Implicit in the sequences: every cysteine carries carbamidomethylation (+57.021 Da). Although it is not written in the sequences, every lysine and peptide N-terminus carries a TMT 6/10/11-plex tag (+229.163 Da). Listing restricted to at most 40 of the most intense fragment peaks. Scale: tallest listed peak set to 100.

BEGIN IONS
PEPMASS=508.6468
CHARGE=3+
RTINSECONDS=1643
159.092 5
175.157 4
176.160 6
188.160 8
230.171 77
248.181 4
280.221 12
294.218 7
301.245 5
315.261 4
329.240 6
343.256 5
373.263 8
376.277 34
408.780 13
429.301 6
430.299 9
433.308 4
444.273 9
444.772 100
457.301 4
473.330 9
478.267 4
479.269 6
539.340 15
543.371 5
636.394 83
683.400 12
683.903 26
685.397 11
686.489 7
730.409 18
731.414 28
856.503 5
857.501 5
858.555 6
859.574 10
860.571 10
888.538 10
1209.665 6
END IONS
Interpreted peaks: 376.28 = y1 | 636.39 = y3 | 329.24 = b1 | 888.54 = b6 | 539.34 = b3-H2O | 301.25 = a1 | 230.17 = whole tag
Best match: VVEFLAM(ox)LK - moderate, 70%; alternatively other - very low, 30%
Precursor neutral mass: 1522.919 Da

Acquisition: The sample was obtained from Homo sapiens. Sample details: run type: fraction series; material: synovial tissue; mixed groups: rheumatoid arthritis pools and osteoarthritis pools; extract: high pH reversed-phase peptide fraction. The proteins had been digested by trypsin. Fragmentation by HCD; spectra measured on Q Exactive.